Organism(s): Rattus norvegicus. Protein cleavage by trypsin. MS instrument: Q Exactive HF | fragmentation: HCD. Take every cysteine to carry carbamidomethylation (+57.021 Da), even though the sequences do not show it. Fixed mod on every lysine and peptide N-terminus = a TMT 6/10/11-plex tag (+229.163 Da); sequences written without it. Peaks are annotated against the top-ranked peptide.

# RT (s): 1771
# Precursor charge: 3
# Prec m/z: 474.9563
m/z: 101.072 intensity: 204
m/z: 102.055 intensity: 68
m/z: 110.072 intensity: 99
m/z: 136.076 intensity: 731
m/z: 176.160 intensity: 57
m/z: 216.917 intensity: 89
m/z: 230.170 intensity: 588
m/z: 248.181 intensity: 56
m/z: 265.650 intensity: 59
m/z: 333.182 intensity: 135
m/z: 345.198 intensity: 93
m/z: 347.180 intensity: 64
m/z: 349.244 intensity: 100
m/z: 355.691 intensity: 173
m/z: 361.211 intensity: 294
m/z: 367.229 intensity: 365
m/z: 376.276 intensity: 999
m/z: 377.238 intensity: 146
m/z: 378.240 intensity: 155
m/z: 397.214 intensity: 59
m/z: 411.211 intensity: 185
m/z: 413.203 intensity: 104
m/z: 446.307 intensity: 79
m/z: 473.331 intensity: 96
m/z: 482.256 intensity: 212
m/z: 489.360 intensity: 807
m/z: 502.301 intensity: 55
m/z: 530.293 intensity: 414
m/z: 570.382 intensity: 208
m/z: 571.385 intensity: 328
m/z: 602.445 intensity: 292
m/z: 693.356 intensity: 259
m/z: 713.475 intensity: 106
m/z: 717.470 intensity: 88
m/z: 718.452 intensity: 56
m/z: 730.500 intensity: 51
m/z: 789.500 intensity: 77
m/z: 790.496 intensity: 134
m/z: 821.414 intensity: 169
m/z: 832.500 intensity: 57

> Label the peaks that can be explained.
  376.276 y1 +K
  489.360 y2 +I
  602.445 y3 +I
  730.500 y4 +Q
  367.229 b1 +H
  530.293 b2 +Y
  265.650 b2(2+)
  693.356 b3 +Y
  347.180 b3(2+)
  821.414 b4 +Q
  411.211 b4(2+)
  713.475 y4-17
  502.301 a2
  101.072 imm. Q
  110.072 imm. H
  136.076 imm. Y
  230.170 intact tag

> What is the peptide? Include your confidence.
HYYQIIK (99%)